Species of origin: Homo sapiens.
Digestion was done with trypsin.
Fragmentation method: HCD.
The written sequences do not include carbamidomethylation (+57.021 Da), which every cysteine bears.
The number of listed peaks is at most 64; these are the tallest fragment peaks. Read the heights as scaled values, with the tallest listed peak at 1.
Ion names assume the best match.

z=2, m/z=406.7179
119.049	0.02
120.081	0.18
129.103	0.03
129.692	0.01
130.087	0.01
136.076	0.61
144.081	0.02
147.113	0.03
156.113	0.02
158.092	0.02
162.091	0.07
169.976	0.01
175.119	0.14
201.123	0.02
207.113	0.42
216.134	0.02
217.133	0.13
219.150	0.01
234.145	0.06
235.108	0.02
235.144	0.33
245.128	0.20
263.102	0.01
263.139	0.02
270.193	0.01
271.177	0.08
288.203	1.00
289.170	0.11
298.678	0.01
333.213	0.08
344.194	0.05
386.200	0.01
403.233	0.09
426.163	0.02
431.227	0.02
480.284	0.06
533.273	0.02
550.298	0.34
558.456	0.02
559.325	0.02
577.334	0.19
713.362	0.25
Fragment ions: 120.081 is immonium F, 136.076 is immonium Y, 158.092 is y1-NH3, 175.119 is y1, 235.108 is FD-CO internal, 235.144 is a2, 245.128 is b2-H2O, 263.102 is FD internal, 263.139 is b2, 270.193 is y2-H2O, 271.177 is y2-NH3, 288.203 is y2, 386.200 is y3-NH3, 403.233 is y3, 426.163 is YFD internal, 533.273 is y4-NH3, 550.298 is y4, 713.362 is y5
Suggested sequence: VYFDLR
Confidence: very strong
Mods: none
Bond coverage: 5 of 5
From protein: Peptidyl-prolyl cis-trans isomerase B (PPIB, P23284)
Protein positions: 46-51
Residues whose order the peaks leave open: none